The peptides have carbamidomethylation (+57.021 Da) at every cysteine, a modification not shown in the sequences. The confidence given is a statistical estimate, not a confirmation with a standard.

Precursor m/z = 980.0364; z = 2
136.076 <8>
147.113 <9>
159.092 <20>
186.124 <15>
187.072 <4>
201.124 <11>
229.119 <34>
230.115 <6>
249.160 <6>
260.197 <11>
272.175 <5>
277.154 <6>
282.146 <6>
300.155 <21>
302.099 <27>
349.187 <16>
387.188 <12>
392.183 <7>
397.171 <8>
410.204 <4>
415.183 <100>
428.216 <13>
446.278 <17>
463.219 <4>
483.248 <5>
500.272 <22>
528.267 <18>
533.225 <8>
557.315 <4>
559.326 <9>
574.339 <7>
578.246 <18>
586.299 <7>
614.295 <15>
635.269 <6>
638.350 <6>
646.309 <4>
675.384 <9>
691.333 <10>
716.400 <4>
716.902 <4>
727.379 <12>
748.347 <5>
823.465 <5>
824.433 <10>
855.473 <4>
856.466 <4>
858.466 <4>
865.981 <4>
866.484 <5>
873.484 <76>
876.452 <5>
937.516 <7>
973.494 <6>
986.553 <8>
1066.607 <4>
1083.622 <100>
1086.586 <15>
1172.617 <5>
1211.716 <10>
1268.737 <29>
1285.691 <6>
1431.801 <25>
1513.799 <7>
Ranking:
1. IDADIYGKPIPTTQWIK, probability 99%
Modifications: none | Chemical formula: C92H143N21O26 | Theoretical neutral mass: 1958.0513 Da | Bonds covered: 14 of 16 | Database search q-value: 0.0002 | Observed mass: 1958.058 Da | Stretches of unproven order: I1-D2, P11-T12
Assignments: 136.076 imm Y, 147.113 y1, 159.092 imm W, 186.124 internal GK, 187.072 internal DA, 201.124 a2, 229.119 b2, 230.115 internal TQ, 249.160 internal IY-CO, 260.197 y2, 277.154 internal IY, 282.146 b3-H2O, 300.155 b3, 302.099 internal DAD, 349.187 internal YGK, 387.188 a4, 392.183 internal DIY, 397.171 b4-H2O, 415.183 b4, 428.216 internal PTTQ, 446.278 y3, 463.219 internal ADIY, 500.272 a5, 528.267 b5, 557.315 y4-NH3, 574.339 y4, 614.295 internal PTTQW, 638.350 internal PIPTTQ, 675.384 y5, 691.333 b6, 716.400 y12++, 716.902 y12++ isotope, 727.379 internal PTTQWI, 748.347 b7, 855.473 y7-H2O, 856.466 y7-NH3, 865.981 y15++, 866.484 y15++ isotope, 873.484 y7, 876.452 b8, 973.494 b9, 1083.622 y9, 1086.586 b10, 1211.716 y10, 1268.737 y11, 1431.801 y12, 1513.799 b14

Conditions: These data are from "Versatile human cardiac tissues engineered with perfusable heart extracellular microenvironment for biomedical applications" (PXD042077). Organism of origin: Sus scrofa domesticus. Sample details: material: decellularized heart extracellular matrix hydrogel. The protease used was trypsin. For these measurements the instrument was Q Exactive HF and fragmentation was done by HCD.